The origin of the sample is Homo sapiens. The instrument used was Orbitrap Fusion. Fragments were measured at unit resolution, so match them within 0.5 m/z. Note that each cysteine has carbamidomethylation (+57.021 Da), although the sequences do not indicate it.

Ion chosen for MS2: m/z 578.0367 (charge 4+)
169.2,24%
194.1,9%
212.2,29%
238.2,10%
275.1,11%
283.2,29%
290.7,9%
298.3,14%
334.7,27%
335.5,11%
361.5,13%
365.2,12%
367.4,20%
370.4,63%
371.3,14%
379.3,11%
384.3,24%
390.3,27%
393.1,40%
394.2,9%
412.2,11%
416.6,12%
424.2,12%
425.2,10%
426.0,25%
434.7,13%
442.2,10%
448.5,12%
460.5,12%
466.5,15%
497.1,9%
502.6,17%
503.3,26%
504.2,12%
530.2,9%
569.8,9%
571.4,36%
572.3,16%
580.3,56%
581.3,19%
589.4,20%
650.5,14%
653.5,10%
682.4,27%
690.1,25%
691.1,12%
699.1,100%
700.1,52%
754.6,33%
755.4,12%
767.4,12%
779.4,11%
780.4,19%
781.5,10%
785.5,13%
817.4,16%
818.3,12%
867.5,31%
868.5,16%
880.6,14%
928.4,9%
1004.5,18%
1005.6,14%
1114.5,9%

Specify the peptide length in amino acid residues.
22 amino acid residues.

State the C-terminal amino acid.
K, that is, lysine.

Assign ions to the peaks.
y2-H2O 194.1
y2 212.2
y3 283.2
y6++ 290.7
b7++ 393.1
y4 412.2
b4-H2O 442.2
y11++ 571.4
y6 580.3
y6 M+1 581.3
b5 589.4
y13++ 650.5
b12++ 653.5
y14++ 699.1
b7-H2O 767.4
y8 780.4
y8 M+1 781.5
b7 785.5
y9 867.5
y9 M+1 868.5
y10 1004.5
y10 M+1 1005.6

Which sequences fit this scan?
EGK[Label:13C(6)15N(2)]HEPVQPSAHHSAEPAEAGK[Label:13C(6)15N(2)], 0.99

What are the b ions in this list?
b5, b7 and b12.

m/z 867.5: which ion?
m/z 867.5 = y9; the last 9 residues (SAEPAEAGK), charge 1+.